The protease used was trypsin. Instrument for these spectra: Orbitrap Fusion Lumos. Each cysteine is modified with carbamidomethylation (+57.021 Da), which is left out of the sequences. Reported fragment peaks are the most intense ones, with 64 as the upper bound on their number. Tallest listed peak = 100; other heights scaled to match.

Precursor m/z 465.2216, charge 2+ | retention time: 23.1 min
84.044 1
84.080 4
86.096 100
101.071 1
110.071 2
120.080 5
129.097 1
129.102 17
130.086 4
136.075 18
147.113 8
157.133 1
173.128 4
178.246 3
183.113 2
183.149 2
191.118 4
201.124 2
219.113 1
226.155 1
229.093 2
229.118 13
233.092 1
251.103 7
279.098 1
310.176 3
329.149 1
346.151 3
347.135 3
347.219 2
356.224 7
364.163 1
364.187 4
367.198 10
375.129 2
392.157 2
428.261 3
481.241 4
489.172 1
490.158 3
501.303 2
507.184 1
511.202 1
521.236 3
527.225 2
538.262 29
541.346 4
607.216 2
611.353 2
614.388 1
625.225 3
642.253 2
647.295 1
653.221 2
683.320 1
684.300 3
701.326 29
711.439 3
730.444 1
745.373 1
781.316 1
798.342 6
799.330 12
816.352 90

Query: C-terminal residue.
K = lysine.

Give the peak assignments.
y1 +K at 147.113 | y2 +Y at 310.176 | y3 +G at 367.198 | y4 +N at 481.241 | y5 +G at 538.262 | y6 +Y at 701.326 | y7 +D at 816.352 | b2 +LD at 229.118 | y1-H2O at 129.102 | y1-NH3 at 130.086 | y5-NH3 at 521.236 | y6-NH3 at 684.300 | y7-H2O at 798.342 | y7-NH3 at 799.330 | a2 at 201.124 | a3 at 364.187 | int(GNG) at 229.093 | int(DY-CO) at 251.103 | int(DY) at 279.098 | int(YGNG) at 392.157 | imm. K-NH3 at 84.080 | imm. L/I at 86.096 | imm. Y at 136.075

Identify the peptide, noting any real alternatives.
LDYGNGYK 99%